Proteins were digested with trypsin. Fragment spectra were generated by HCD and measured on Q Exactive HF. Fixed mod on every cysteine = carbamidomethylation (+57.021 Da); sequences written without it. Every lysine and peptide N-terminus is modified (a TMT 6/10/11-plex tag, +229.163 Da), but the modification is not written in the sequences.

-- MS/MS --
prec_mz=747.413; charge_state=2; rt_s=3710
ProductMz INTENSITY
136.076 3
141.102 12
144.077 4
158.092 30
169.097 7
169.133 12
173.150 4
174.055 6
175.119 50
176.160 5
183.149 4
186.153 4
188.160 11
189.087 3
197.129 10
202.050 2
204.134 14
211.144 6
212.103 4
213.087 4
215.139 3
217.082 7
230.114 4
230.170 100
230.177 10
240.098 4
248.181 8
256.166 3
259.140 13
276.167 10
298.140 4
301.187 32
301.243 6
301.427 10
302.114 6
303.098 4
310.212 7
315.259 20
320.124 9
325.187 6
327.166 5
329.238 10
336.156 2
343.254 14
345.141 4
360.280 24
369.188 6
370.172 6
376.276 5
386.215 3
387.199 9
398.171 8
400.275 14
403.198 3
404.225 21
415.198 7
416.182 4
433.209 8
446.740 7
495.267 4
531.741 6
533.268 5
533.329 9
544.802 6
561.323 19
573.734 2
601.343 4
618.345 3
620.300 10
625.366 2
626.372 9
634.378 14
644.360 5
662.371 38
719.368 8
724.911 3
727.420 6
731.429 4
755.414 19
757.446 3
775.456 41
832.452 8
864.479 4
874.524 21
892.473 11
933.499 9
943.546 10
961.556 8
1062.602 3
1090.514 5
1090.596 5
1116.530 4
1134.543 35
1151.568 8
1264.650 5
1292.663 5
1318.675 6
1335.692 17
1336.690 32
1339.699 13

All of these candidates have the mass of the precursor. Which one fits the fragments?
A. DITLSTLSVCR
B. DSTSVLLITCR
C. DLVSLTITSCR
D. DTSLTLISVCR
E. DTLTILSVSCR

Answer: B

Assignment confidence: 0.95
Ion assignments: {"y1-17": 158.092, "y1": 175.119, "whole tag": 230.170, "b3": 533.268, "b4": 620.300, "y5-18": 644.360, "y5": 662.371, "b5": 719.368, "y6-18": 757.446, "y6": 775.456, "b6": 832.452, "y7": 874.524, "y8-18": 943.546, "y8": 961.556, "y9": 1062.602}